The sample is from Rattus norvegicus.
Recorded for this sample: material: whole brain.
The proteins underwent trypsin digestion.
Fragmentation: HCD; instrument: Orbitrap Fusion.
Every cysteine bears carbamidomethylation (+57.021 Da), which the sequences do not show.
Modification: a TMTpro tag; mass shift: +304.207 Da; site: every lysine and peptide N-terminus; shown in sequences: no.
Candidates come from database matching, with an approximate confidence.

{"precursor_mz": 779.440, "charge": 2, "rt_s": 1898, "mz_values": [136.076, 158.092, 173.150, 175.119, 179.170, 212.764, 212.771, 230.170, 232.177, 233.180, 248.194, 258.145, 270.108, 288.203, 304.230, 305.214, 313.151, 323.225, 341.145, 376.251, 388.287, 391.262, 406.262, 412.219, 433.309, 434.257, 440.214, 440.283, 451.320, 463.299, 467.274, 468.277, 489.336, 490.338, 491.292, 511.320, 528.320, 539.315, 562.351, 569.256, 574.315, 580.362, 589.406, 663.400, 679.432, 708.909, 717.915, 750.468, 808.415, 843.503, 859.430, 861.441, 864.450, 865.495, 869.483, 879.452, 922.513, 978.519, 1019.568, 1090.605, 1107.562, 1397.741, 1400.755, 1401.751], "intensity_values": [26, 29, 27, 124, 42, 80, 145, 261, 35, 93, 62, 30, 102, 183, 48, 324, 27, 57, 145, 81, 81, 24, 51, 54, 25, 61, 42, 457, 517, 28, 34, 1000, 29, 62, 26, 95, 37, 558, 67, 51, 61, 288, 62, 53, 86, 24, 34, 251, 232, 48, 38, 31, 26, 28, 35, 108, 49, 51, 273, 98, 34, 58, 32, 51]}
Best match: YAPGDAVEK, probability 0.99
Elemental formula: C58[13C]14H114N12[15N]4O21 | Calculated mass: 1556.8696 Da | Backbone bonds with an ion: 8 of 8 | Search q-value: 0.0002 | Source protein: RNA cytidine acetyltransferase (Nat10, A6HNS0) | Species: Rattus norvegicus | Precursor neutral mass: 1556.865 Da | Stretches of unproven order: none
Annotation:
y1: 451.320
y2: 580.362
y3: 679.432
y4: 750.468
y5: 865.495
y6: 922.513
y7: 1019.568
y8: 1090.605
b1: 468.277
b2: 539.315
b5: 808.415
b6: 879.452
b7: 978.519
b8: 1107.562
y1-H2O: 433.309
y2-H2O: 562.351
b6-H2O: 861.441
a1: 440.283
a2: 511.320
int. PGD: 270.108
int. APGD: 341.145
int. PGDAV: 440.214
int. PGDAVE: 569.256
Imm-Y: 136.076
intact tag: 305.214